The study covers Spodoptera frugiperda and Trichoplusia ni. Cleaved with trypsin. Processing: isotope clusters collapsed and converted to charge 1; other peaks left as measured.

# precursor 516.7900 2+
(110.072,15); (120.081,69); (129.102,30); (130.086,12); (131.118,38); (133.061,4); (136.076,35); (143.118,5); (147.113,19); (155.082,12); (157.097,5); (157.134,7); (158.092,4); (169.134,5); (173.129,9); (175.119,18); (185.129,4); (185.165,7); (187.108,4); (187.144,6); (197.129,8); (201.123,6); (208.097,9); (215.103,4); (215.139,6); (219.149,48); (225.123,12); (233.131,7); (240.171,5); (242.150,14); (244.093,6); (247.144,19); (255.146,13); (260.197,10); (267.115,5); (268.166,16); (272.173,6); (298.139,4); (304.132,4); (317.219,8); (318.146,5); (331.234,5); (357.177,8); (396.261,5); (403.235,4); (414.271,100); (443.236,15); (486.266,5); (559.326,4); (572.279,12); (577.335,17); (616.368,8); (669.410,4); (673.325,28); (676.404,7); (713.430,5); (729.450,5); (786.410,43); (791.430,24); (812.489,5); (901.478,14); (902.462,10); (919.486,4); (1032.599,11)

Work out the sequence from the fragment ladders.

Precursor neutral mass is 1031.565 Da (m/z 516.7900, charge state 2+).

Here is the y series, read from the C-terminus and starting from water plus a proton (19.018):
y1 147.113: +128.095 = K
y2 260.197: +113.084 = L/I
y3 317.219: +57.022 = G
y4 414.271: +97.052 = P
y5 577.335: +163.064 = Y
y6 676.404: +99.069 = V
y7 791.430: +115.026 = D
y8 919.486: +128.056 = Q
Going from the last y ion to the whole peptide (MH+): 113.09 = L/I

Series: b; read from: N-terminus; start: a proton (1.007):
b2 242.150: +241.143 = a gap, perhaps L/I + Q
b3 357.177: +115.027 = D

The peptide that matches is LQDVYPGLK, with a calculated mass of 1031.565 Da. The mass differences alone cannot distinguish L from I.

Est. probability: 99%
Peak identities: 129.102 y_1-H2O; 130.086 y_1-NH3; 136.076 Imm-Y; 147.113 y_1; 225.123 b_2-NH3; 242.150 b_2; 260.197 y_2; 268.166 PGL internal; 317.219 y_3; 318.146 YPG internal; 357.177 b_3; 396.261 y_4-H2O; 414.271 y_4; 577.335 y_5; 676.404 y_6; 791.430 y_7; 901.478 y_8-H2O; 902.462 y_8-NH3; 919.486 y_8